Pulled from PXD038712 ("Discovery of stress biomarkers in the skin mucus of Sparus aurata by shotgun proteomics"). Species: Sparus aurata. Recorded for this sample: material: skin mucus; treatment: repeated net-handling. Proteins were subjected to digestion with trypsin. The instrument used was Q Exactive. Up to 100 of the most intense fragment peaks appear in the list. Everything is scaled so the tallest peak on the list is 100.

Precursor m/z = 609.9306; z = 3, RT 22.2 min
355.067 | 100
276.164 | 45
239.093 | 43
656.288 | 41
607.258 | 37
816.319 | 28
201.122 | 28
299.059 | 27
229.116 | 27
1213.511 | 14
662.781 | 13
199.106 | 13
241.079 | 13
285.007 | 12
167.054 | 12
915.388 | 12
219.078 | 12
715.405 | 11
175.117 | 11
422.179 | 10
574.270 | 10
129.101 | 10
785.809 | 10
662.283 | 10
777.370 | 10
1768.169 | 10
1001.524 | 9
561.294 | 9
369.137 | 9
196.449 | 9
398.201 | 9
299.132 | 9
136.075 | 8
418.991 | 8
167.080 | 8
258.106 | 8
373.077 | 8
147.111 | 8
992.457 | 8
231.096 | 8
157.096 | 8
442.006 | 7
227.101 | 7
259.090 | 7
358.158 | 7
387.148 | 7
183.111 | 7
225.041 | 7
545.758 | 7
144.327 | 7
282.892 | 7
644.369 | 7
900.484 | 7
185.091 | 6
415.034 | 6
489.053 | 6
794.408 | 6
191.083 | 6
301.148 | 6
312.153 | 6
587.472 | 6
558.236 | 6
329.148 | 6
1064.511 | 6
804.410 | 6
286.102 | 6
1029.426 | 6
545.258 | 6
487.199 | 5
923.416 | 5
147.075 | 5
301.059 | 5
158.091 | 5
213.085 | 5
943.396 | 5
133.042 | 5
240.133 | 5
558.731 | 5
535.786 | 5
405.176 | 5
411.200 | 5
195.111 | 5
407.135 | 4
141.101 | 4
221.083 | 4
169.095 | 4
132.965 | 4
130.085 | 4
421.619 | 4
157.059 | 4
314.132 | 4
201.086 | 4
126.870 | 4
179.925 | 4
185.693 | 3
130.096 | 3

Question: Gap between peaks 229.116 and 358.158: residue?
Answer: Spacing 129.042 -> glutamate (E), residue mass 129.043.

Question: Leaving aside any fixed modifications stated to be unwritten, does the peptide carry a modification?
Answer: Yes, specifically carbamidomethylation on C10 and carbamidomethylation on C13.

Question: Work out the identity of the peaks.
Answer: 656.29 (y5) | 607.26 (y10²⁺) | 816.32 (y6) | 201.12 (a2) | 229.12 (b2) | 1213.51 (y10) | 662.78 (y11-H2O²⁺ isotope) | 915.39 (y7) | 175.12 (y1) | 422.18 (y3) | 662.28 (y11-H2O²⁺) | 369.14 (int EEQ-H2O) | 398.20 (int PSNV) | 299.13 (int PSN) | 358.16 (b3) | 387.15 (int EEQ) | 301.15 (int SNV) | 1029.43 (y8) | 487.20 (b4) | 158.09 (y1-NH3) | 133.04 (immonium C(cam)) | 558.73 (y9²⁺)

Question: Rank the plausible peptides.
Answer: VEEEQPSNVC[Carbamidomethyl]PHC[Carbamidomethyl]SR (prob. 0.99)

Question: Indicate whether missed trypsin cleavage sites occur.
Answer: There are none.

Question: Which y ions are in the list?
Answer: y1, y3, y5, y6, y7, y8, y9 and y10.

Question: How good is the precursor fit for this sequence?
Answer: Since the calculated m/z is 609.9298, the error works out to +1.3 ppm.